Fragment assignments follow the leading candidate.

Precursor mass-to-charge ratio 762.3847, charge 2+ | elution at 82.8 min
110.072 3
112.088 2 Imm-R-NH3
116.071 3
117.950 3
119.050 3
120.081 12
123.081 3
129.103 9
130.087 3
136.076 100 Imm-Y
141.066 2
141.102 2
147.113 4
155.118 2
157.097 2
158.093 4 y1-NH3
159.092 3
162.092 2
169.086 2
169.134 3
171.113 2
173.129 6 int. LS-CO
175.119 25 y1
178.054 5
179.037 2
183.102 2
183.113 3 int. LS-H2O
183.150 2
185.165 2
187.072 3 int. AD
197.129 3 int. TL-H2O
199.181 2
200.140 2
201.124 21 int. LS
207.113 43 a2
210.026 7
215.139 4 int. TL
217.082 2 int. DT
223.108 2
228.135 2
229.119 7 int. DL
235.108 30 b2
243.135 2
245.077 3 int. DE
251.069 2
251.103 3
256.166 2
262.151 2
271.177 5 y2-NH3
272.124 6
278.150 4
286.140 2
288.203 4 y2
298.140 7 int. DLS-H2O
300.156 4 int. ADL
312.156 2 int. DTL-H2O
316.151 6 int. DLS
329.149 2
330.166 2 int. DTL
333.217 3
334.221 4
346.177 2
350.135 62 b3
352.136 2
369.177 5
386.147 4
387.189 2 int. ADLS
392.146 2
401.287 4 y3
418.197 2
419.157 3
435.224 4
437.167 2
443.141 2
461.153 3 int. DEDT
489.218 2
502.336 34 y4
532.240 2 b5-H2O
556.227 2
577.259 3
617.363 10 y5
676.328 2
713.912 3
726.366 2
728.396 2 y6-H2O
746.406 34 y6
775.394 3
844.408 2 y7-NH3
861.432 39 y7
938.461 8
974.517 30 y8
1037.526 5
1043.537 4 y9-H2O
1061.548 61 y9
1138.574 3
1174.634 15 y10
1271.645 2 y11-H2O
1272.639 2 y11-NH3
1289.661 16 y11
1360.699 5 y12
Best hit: YADLSLDEDTLIR - 0.99
Mods: none
Formula: C66H106N16O25
Monoisotopic mass: 1522.7515 Da
Precursor mass error: +2.2 ppm
Matched intensity: 77%
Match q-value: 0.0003
Neutral mass: 1522.755 Da

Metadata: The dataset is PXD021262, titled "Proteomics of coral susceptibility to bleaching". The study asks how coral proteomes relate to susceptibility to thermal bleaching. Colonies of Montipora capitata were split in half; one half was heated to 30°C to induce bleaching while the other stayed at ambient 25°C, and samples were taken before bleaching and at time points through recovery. Experimental condition: organism: Montipora capitata; material: coral tissue and skeletal matrix. Digestion was done with trypsin. Mass spectrometer Q Exactive, fragmentation HCD.